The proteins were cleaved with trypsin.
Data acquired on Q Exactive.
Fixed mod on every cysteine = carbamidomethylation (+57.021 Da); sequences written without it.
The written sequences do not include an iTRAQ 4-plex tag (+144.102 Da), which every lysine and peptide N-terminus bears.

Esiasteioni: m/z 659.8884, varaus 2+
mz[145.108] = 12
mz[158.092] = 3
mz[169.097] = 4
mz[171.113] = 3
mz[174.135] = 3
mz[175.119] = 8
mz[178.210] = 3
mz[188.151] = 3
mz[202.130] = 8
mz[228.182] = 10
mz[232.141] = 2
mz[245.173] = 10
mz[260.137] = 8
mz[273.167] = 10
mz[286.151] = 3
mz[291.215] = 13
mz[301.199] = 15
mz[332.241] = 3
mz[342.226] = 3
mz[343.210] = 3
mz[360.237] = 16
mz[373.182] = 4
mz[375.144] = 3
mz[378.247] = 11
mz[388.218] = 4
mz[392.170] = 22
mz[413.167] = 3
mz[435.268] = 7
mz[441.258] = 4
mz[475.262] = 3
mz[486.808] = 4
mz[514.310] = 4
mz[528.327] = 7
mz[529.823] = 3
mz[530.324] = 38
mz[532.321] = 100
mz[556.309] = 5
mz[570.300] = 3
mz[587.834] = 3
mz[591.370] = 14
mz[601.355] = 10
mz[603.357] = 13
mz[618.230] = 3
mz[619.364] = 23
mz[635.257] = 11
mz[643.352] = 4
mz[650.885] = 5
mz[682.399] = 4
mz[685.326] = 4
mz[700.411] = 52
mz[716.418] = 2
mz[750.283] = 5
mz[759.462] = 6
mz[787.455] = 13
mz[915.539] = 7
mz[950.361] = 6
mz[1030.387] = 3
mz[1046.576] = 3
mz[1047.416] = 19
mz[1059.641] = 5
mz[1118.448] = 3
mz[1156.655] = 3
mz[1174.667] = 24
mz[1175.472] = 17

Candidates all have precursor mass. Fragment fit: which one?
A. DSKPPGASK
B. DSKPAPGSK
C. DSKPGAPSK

B
Count of matched b and y ions: 10 for A, 13 for B and 10 for C.

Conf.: 0.99
Marked peaks: [(145.108, "intact tag"), (169.097, "internal PA"), (232.141, "a1"), (260.137, "b1"), (291.215, "y1"), (360.237, "y2-18"), (378.247, "y2"), (435.268, "y3"), (486.808, "y7^2"), (514.310, "y4-18"), (528.327, "internal SKPA"), (530.324, "y8^2"), (532.321, "y4"), (591.370, "a3"), (601.355, "b3-18"), (603.357, "y5"), (619.364, "b3"), (650.885, "precursor-18^2"), (682.399, "y6-18"), (700.411, "y6"), (716.418, "b4"), (759.462, "a5"), (787.455, "b5"), (1059.641, "y8")]